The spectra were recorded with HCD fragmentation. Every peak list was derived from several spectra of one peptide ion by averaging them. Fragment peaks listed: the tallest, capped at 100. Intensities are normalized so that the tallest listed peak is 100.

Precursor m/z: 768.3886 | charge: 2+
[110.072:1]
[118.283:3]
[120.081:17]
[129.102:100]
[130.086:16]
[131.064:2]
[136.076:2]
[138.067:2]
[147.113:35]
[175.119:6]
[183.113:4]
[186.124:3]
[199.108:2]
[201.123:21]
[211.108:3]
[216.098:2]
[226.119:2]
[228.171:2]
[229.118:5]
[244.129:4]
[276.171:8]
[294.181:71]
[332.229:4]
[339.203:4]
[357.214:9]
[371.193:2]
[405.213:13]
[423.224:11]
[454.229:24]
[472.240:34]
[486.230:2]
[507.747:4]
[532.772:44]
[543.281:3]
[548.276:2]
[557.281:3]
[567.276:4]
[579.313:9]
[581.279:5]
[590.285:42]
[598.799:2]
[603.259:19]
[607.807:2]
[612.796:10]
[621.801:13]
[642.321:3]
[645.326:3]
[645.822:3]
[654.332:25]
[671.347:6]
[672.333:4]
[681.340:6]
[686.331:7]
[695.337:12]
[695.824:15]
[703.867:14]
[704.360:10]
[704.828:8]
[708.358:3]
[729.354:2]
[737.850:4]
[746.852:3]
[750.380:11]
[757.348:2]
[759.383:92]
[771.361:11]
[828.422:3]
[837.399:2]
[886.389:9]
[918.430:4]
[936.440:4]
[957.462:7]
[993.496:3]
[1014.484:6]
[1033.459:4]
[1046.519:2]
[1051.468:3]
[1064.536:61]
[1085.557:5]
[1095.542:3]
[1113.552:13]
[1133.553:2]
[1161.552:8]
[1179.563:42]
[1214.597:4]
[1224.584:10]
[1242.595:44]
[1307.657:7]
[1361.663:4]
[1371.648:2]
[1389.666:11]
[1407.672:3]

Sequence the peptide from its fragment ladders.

Precursor m/z 768.3886, charge 2+, neutral mass 1534.763 Da.

The y-ion series, read from the C-terminus, with a start of 19.018 (water plus a proton):
y1 147.113: +128.095 = K
y2 294.181: +147.068 = F
y3 423.224: +129.043 = E
y(n) 579.313: +156.089 = perhaps R, or G + V (order unknown)
y(n) 708.358: +129.045 = E
y(n) 837.399: +129.041 = E
y(n) 993.496: +156.097 = R
y(n) 1064.536: +71.040 = A
y(n) 1179.563: +115.027 = a mass that would fit D
y(n) 1307.657: +128.094 = K
From the last y ion to the whole peptide (MH+): 228.11 = perhaps D + L/I, or E + V, or M + P (order unknown)

From the N-terminus, the b series, with one proton (1.007) as its origin:
b2 229.118: +228.111 = perhaps D + L/I, or E + V, or M + P (order unknown)
b3 357.214: +128.096 = K
b4 472.240: +115.026 = a mass that would fit D
b5 543.281: +71.041 = A
b7 828.422: +285.141 = perhaps E + R, or V + W (order unknown)
b8 957.462: +129.040 = E
b9 1014.484: +57.022 = G
b10 1113.552: +99.068 = V
b11 1242.595: +129.043 = E
b12 1389.666: +147.071 = F
What remains between the final b ion and the whole peptide (MH+, less water)? 128.09 = K

These singly charged ions give only part of the sequence: [gap 228.111]K[gap 115.026]AREEGVEFK.

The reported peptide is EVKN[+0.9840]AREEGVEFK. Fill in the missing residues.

EV weighs 228.111, for the gap of 228.111.
N[+0.9840] weighs 115.027, for the gap of 115.026.
Calculated mass 1534.763 Da; observed 1534.763 Da.

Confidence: secure, 99%
Peaks accounted for: imm(F) (120.081), y1-H2O (129.102), y1-NH3 (130.086), y1 (147.113), a2 (201.123), b2-H2O (211.108), int(VK) (228.171), b2 (229.118), int(KN[+0.9840]) (244.129), y2-H2O (276.171), y2 (294.181), b3-H2O (339.203), b3 (357.214), y3-H2O (405.213), y3 (423.224), b4-H2O (454.229), b4 (472.240), int(AREE) (486.230), b9^2 (507.747), y9^2 (532.772), b5 (543.281), b10-H2O^2 (548.276), b10^2 (557.281), y5 (579.313), y10-H2O^2 (581.279), y10^2 (590.285), b11-H2O^2 (612.796), b11^2 (621.801), y11-H2O^2 (645.326), y11-NH3^2 (645.822), y11^2 (654.332), b12-H2O^2 (686.331), b12^2 (695.337), y12^2 (703.867), y12^2 isotope (704.360), y6 (708.358), precursor-H2O^2 (759.383), b7 (828.422), y7 (837.399), b8 (957.462), y8 (993.496), b9 (1014.484), y9-H2O (1046.519), y9 (1064.536), a10 (1085.557), b10-H2O (1095.542), b10 (1113.552), y10-H2O (1161.552), y10 (1179.563), a11 (1214.597), b11-H2O (1224.584), b11 (1242.595), y11 (1307.657), a12 (1361.663), b12-H2O (1371.648), b12 (1389.666)